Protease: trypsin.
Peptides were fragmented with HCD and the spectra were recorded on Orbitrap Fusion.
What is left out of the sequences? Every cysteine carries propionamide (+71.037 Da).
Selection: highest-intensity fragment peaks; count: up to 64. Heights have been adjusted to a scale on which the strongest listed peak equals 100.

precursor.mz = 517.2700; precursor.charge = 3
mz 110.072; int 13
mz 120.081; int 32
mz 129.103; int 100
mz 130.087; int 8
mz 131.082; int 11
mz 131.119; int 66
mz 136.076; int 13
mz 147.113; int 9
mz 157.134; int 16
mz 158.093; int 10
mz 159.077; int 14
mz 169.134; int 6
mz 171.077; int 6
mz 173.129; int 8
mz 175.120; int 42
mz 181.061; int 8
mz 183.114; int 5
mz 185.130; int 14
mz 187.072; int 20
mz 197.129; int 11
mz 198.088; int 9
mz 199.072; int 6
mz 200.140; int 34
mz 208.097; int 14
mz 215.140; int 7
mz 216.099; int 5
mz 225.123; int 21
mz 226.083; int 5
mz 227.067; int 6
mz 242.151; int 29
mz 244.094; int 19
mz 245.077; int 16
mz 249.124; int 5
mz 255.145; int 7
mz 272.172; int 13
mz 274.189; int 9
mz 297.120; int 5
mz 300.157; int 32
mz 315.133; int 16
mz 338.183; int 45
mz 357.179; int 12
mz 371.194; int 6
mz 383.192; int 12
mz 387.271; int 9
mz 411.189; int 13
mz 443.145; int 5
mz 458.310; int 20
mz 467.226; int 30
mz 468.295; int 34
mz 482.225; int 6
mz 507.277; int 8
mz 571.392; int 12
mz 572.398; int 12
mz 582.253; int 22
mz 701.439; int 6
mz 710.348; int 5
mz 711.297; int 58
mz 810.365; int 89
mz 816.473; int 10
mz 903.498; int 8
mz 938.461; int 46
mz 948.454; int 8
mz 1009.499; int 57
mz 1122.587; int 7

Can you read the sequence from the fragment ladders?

Precursor at m/z 517.2700 and 3+, hence neutral mass 1548.788 Da.

The y series goes from the C-terminus, and its starting value is water plus a proton (19.018):
y1 175.120: +156.102 = R
y2 338.183: +163.063 = Y
y3 467.226: +129.043 = E
y4 582.253: +115.027 = D
y5 711.297: +129.044 = E
y6 810.365: +99.068 = V
y7 938.461: +128.096 = K
y8 1009.499: +71.038 = A
y9 1122.587: +113.088 = L/I
Taking the last y ion from MH+ leaves 427.21 = a gap, not read here

b ions: N-terminus first, starting mass one proton (1.007):
b2 242.151: +241.144 = possibly L/I + Q (order not shown)
b3 357.179: +115.028 = D

Given the precursor mass, the b ion at 357.179 and the y ion at 1122.587 break bonds that are 71.04 apart: A

Partial sequence: {241.144}DALAKVEDEYR. I and L are not distinguished.

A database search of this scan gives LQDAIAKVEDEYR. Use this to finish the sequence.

The gap of 241.144 is LQ, calculated 241.143.
Total: 1548.778 Da calculated, 1548.788 Da from the precursor.

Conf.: secure, 99%
What each peak is:
175.120,y1
338.183,y2
467.226,y3
582.253,y4
711.297,y5
810.365,y6
938.461,y7
1009.499,y8
1122.587,y9
242.151,b2
357.179,b3
158.093,y1-NH3
710.348,y12-NH3 2+
225.123,b2-NH3
411.189,b4-NH3
157.134,internal AI-CO
159.077,internal DA-CO
185.130,internal AI
187.072,internal DA
200.140,internal AK
216.099,internal QD-CO
227.067,internal ED-H2O
244.094,internal QD
245.077,internal ED
300.157,internal DAI
315.133,internal QDA
371.194,internal DAIA
136.076,immonium Y